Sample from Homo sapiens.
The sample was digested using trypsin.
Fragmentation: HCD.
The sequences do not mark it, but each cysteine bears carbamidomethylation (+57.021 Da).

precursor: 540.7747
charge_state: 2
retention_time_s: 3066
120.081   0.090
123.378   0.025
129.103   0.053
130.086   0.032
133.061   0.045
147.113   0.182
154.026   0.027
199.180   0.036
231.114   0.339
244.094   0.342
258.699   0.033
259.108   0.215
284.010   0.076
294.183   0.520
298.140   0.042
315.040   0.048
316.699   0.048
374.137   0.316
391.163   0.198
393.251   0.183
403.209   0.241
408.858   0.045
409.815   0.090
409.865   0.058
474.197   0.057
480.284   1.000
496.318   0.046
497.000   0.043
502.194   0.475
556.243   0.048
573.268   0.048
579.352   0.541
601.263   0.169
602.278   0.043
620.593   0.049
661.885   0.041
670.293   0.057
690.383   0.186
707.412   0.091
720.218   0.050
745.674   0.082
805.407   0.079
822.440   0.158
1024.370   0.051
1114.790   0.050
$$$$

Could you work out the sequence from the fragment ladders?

The precursor sits at m/z 540.7747 with charge 2+, so the neutral mass is 1079.535 Da.

Start at 19.018 (water plus a proton) and follow the y series from the C-terminus:
y1 147.113: +128.095 = K
y2 294.183: +147.070 = F
y3 393.251: +99.068 = V
y4 480.284: +87.033 = S
y5 579.352: +99.068 = V
y6 707.412: +128.060 = Q
y7 822.440: +115.028 = D
Beyond the last y ion, up to the whole peptide (MH+): 258.10 = a gap consistent with E + E

Reading from the N-terminal end, the b series starts at a proton (1.007):
b2 259.108: +258.101 = a gap consistent with E + E
b3 374.137: +115.029 = D
b4 502.194: +128.057 = Q
b5 601.263: +99.069 = V

So far the sequence reads {258.101}DQVSVFK, with masses in place of the unread parts.

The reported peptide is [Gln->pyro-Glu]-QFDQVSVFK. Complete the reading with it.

258.101: [Gln->pyro-Glu]-QF, 258.100 by calculation
Total: 1079.529 Da calculated, 1079.535 Da from the precursor.

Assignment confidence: 99%
Identified fragments:
480.284  y4
579.352  y5
294.183  y2
502.194  b4
244.094  internal DQ
231.114  a2
374.137  b3
403.209  y7-NH3++
259.108  b2
391.163  internal FDQ
690.383  y6-NH3
393.251  y3
147.113  y1
601.263  b5
822.440  y7
707.412  y6
120.081  imm(F)
805.407  y7-NH3
474.197  a4
129.103  y1-H2O
573.268  a5
130.086  y1-NH3